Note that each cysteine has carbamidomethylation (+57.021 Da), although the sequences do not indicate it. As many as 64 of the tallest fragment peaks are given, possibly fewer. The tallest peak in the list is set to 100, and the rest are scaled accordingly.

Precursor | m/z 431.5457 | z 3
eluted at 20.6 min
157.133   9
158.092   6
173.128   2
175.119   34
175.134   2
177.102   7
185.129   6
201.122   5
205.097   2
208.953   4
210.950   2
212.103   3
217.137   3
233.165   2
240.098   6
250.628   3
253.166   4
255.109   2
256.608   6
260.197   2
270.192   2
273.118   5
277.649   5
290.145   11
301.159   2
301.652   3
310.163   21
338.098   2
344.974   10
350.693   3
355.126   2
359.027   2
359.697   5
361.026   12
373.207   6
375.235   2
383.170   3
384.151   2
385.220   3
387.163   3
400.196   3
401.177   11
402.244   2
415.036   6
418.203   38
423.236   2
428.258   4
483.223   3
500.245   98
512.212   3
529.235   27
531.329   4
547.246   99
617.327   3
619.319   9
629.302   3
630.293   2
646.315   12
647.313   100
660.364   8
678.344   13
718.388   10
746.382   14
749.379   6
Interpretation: LRDDFVEQDR
How sure: 99%
PTMs: none
Chemical formula: C54H85N17O20
Calculated mass: 1291.6157 Da
Matched intensity: 72%
Backbone bonds with an ion: 8 of 9
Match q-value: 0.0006
Specificity: one end was not made by the enzyme
Annotated peaks:
157.133   9 none
158.092   6 y1-NH3
173.128   2 none
175.119   34 y1
175.134   2 none
177.102   7 none
185.129   6 none
201.122   5 none
205.097   2 none
208.953   4 none
210.950   2 none
212.103   3 none
217.137   3 none
233.165   2 none
240.098   6 none
250.628   3 b4^2
253.166   4 b2-NH3
255.109   2 none
256.608   6 none
260.197   2 none
270.192   2 b2
273.118   5 y2-NH3
277.649   5 none
290.145   11 y2
301.159   2 none
301.652   3 none
310.163   21 none
338.098   2 none
344.974   10 none
350.693   3 none
355.126   2 none
359.027   2 none
359.697   5 none
361.026   12 none
373.207   6 none
375.235   2 none
383.170   3 none
384.151   2 none
385.220   3 b3
387.163   3 RDD internal
400.196   3 y3-H2O
401.177   11 y3-NH3
402.244   2 none
415.036   6 none
418.203   38 y3
423.236   2 none
428.258   4 none
483.223   3 b4-NH3
500.245   98 b4
512.212   3 none
529.235   27 y4-H2O
531.329   4 none
547.246   99 y4
617.327   3 none
619.319   9 a5
629.302   3 b5-H2O
630.293   2 none
646.315   12 y5
647.313   100 b5
660.364   8 none
678.344   13 none
718.388   10 a6
746.382   14 b6
749.379   6 none

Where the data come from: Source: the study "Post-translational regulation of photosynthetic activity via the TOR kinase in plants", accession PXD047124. Sample: Nicotiana benthamiana. Sample conditions: material: leaf; treatment: biotin labelling; time: 2 h; extract: streptavidin enrichment of biotinylated proteins. Protein digestion was performed with trypsin. Instrument = Q Exactive; fragmentation = HCD.